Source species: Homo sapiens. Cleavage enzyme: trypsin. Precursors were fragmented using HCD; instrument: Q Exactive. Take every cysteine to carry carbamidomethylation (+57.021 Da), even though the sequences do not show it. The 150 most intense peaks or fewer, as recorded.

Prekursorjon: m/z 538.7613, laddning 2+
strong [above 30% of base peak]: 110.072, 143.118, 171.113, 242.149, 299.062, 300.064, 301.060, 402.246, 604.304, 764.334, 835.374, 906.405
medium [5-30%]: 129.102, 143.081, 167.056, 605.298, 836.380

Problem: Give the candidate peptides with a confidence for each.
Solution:
  VAAACSDGAVR (very high, 99%)

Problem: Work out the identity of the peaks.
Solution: 171.113 = b2, 906.405 = y9, 402.246 = y4, 764.334 = y7, 143.118 = a2, 835.374 = y8, 242.149 = b3, 604.304 = y6, 836.380 = y8 iso1, 143.081 = AA internal